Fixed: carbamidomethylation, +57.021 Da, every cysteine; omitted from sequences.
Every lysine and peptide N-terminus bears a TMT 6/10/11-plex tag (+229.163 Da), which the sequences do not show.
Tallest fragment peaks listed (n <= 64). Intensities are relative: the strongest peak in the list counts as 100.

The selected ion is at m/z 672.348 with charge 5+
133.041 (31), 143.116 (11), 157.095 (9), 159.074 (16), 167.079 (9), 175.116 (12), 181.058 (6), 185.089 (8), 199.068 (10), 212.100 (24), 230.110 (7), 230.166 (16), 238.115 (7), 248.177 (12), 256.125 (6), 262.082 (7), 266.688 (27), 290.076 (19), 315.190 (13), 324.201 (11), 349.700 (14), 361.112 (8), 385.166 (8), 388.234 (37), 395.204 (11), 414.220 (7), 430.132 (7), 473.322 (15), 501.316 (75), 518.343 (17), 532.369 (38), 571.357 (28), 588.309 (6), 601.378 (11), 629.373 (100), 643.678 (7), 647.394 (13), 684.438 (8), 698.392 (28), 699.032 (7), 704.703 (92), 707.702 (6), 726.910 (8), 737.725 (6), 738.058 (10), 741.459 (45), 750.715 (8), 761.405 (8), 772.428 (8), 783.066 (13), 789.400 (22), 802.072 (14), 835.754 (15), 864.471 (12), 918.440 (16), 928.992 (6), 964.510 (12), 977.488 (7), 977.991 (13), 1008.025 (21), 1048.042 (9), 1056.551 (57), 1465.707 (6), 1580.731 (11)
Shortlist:
- GTLQCEASAVPSAEFQWFKDDKR (99%)
Chemical formula: C141[13C]12H236N35[15N]3O44S | Calculated monoisotopic mass: 3356.7432 Da | Matched intensity: 71% | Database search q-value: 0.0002 | Protein: Neurotrimin (Ntm, Q99PJ0) | Protein's organism: Mus musculus | Measured neutral mass: 3356.704 Da | Residues the ladder does not order: G1-T2, A7-S8, F15-Q16, W17-D20
Peak identities:
  629.37 b4
  704.70 y13^3
  501.32 b3
  1056.55 y13^2
  532.37 y2
  388.23 b2
  133.04 imm. C(cam)
  266.69 y2^2
  212.10 ASA-H2O internal
  789.40 b5
  1008.03 y12^2
  290.08 CE internal
  159.07 AS internal
  918.44 b6
  230.17 tag ion
  473.32 a3
  647.39 y3
  964.51 y11^2
  864.47 y9^2
  175.12 y1
  324.20 y3^2
  601.38 a4
  738.06 y14^3 isotope
  1048.04 y13-NH3^2
  157.10 PS-CO internal
  167.08 PS-H2O internal
  185.09 PS internal
  385.17 PSAE internal
  726.91 y7^2
  761.41 y15^3
  361.11 CEA internal
  262.08 CE-CO internal
  238.12 PSA-H2O internal
  230.11 ASA internal
  737.73 y14^3
  588.31 KDD internal
  256.13 PSA internal
  928.99 y10^2

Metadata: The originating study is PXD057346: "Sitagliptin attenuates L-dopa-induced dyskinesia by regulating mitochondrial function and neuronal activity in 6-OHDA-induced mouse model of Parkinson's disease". Organism: Mus musculus. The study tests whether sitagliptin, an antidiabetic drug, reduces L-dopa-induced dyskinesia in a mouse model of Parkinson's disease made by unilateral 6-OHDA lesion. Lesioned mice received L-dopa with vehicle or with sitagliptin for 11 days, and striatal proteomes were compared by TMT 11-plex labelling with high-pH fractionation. Conditions of this sample: run type: fraction series; material: striatum; mixed conditions: vehicle + L-dopa and sitagliptin + L-dopa; fraction: fraction 07. Protease used: trypsin. Spectra from Orbitrap Exploris 240, fragmentation method HCD.